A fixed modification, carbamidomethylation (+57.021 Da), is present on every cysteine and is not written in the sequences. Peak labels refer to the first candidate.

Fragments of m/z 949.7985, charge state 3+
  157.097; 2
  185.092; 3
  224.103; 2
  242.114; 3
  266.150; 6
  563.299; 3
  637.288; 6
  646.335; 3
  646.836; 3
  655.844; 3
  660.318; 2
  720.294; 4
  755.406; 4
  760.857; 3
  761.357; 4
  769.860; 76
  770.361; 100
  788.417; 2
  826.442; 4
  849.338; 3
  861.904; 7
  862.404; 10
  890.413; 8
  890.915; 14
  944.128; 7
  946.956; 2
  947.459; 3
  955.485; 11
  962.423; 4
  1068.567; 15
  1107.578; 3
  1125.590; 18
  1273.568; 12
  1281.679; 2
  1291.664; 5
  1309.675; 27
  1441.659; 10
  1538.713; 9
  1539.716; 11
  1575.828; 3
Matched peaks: 720.294 y7 | 849.338 y8 | 962.423 y9 | 1273.568 y12 | 637.288 y12++ | 1441.659 y14 | 1538.713 y15 | 769.860 y15++ | 861.904 y17++ | 890.413 y18++ | 946.956 y19++ | 755.406 b6 | 826.442 b7 | 955.485 b8 | 1068.567 b9 | 1125.590 b10 | 563.299 b10++ | 1309.675 b12 | 760.857 y15-H2O++ | 1107.578 b10-H2O | 1291.664 b12-H2O | 646.335 b12-H2O++ | 1281.679 a12 | 944.128 precursor-NH3+++ | 157.097 internal PS-CO | 185.092 internal PS | 224.103 internal GPS-H2O | 242.114 internal GPS | 266.150 internal PPA | 646.836 b12-H2O++ 13C | 761.357 y15-H2O++ 13C | 770.361 y15++ 13C | 862.404 y17++ 13C | 890.915 y18++ 13C | 947.459 y19++ 13C | 1539.716 y15 13C
Rank 1: ELRNLEAELGPSPPAPDVLEFTDHGGS, probability 0.90
Mods: none
Chemical formula: C124H191N33O44
Theoretical neutral mass: 2846.3723 Da
Explained intensity: 97%
Backbone bonds with an ion: 11 of 26
Residues the ladder does not order: E1-E6, P11-S12, P14-A15, P16-V18, F21-S27

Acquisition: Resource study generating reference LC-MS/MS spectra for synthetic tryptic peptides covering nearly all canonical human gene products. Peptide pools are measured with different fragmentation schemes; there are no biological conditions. Conditions of this sample: run type: standard. Frag. method: HCD. These are synthetic peptides, not a digest.